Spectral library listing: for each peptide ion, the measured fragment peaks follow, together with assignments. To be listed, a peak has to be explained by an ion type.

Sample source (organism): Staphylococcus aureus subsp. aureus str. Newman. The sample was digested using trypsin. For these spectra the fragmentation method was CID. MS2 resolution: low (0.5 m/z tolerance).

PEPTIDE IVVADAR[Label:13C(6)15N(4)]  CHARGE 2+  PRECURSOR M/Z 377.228
<peaks>
> 185.15, 0.20 "y1 or a2"
> 213.14, 0.32 "b2"
> 256.21, 0.06 "y2"
> 312.30, 0.07 "b3"
> 442.27, 0.11 "y4"
> 498.47, 0.04 "b5"
> 541.36, 1.00 "y5"
> 640.49, 0.03 "y6"
</peaks>
Match confidence: 99%

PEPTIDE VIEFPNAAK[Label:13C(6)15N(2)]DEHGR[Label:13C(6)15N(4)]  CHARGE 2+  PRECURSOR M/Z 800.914
<peaks>
> 508.28, 0.30 "y4"
> 556.68, 0.48 "y10^2"
> 623.38, 0.16 "y5"
> 630.40, 0.71 "y11^2"
> 694.85, 0.39 "y12^2"
> 751.32, 0.15 "y13^2"
> 759.51, 0.14 "y6"
> 791.73, 0.36 "prec-18^2"
> 830.47, 0.17 "y7"
> 1093.67, 0.21 "b10"
> 1112.65, 1.00 "y10"
</peaks>
Match confidence: 99%

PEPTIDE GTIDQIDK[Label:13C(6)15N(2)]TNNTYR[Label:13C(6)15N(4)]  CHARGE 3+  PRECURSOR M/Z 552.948
<peaks>
> 254.08, 0.09 "b3-18"
> 387.29, 0.05 "b4"
> 457.76, 0.07 "y7^2"
> 497.28, 0.04 "b5-18"
> 500.20, 0.31 "y12^3"
> 515.28, 0.24 "b5 or y8^2"
> 563.32, 0.14 "y4"
> 571.73, 0.30 "y9^2"
> 604.78, 0.05 "b11^2"
> 610.39, 0.04 "b6-18"
> 635.76, 0.27 "y10^2"
> 677.43, 0.07 "y5"
> 684.60, 0.19 "y11-18^2"
> 693.36, 1.00 "y11^2"
> 750.03, 0.38 "y12^2"
> 778.47, 0.04 "y6"
</peaks>
Match confidence: 99%